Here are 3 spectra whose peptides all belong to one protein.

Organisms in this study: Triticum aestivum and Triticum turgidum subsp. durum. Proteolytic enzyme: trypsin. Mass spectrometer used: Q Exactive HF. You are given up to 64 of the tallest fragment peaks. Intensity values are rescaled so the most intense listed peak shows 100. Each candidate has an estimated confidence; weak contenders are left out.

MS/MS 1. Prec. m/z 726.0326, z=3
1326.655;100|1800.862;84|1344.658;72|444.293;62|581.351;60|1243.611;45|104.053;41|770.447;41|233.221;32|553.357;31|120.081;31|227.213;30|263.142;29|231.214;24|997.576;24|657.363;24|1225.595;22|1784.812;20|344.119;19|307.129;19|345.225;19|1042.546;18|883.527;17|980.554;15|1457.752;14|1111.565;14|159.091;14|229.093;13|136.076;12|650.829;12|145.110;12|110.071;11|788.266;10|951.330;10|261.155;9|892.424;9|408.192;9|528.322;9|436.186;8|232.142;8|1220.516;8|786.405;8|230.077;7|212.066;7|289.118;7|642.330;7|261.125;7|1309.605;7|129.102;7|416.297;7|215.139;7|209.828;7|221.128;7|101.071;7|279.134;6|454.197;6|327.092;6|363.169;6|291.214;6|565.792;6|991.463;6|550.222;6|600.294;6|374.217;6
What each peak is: {"y2": 263.142, "b1": 232.142, "b2": 345.225, "b3": 444.293, "b4": 581.351, "b8": 1042.546, "b10": 1243.611, "b11": 1344.658, "b12": 1457.752, "b13^2": 786.405, "b15": 1800.862, "b6-18^2": 374.217, "b9-18": 1111.565, "b10-18": 1225.595, "b11-18": 1326.655, "b15-17^2": 892.424, "a3": 416.297, "a4": 553.357, "TL internal": 215.139, "NN internal": 229.093, "ND internal": 230.077, "NND internal": 344.119, "immonium M": 104.053, "immonium H": 110.071, "immonium Y": 136.076, "cleaved tag": 145.110}
Candidate: (itraq4)-SIVHPSYNSNTLNNDIML
Estimated confidence: almost certain, 99%

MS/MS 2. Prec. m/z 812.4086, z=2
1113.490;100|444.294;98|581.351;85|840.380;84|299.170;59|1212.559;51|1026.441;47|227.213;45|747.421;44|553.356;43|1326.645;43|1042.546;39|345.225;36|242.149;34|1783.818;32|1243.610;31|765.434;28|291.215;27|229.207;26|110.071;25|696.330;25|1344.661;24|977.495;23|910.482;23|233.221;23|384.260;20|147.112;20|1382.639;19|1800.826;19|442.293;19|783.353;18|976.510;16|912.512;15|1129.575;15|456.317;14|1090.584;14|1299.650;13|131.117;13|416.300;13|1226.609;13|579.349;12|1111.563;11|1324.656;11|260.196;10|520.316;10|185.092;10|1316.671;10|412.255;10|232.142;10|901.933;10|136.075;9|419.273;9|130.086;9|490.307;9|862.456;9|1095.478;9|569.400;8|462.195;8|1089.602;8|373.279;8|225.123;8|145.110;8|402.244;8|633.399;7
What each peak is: {"y1": 291.215, "y2": 419.273, "y3": 490.307, "y5": 696.330, "y6": 783.353, "y7": 840.380, "y9": 1113.490, "y10": 1212.559, "b2": 242.149, "b3": 299.170, "b4": 412.255, "y2-17": 402.244, "y9-18": 1095.478, "b2-17": 225.123, "b9-18": 910.482, "a4": 384.260, "cleaved tag": 145.110}
Candidate: LQGIVSWGSGC(mmts)AQK(itraq4)
Estimated confidence: almost certain, 99%

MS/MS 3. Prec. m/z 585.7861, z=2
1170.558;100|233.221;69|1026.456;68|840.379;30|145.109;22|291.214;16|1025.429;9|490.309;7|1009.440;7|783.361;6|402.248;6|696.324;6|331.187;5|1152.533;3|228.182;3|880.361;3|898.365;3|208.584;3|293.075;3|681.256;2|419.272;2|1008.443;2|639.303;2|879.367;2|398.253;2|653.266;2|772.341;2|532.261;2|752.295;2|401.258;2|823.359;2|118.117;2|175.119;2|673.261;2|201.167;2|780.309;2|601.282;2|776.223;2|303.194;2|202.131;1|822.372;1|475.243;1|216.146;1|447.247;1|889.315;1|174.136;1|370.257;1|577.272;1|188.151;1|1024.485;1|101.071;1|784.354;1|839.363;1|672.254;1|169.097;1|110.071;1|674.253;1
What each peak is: {"y1": 291.214, "y2": 419.272, "y3": 490.309, "y4": 639.303, "y5": 696.324, "y6": 783.361, "y7": 840.379, "b1": 331.187, "b3": 475.243, "b4": 532.261, "b5": 681.256, "b6": 752.295, "b7": 880.361, "y2-18": 401.258, "y2-17": 402.248, "y7-18": 822.372, "y7-17": 823.359, "a1": 303.194, "a3": 447.247, "a5": 653.266, "prec-17^2": 577.272, "prec": 1170.558, "immonium Q": 101.071, "cleaved tag": 145.109}
Candidate: (itraq4)-WGSGC(mmts)AQK(itraq4)
Estimated confidence: almost certain, 99%

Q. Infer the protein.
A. Serine protease 1 (PRSS1, P00760, Bos taurus).

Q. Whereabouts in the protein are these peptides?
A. SIVHPSYNSNTLNNDIML (93-110), LQGIVSWGSGCAQK (210-223), WGSGCAQK (216-223).

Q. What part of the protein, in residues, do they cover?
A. Covered: 32 of 246 residues = 13%.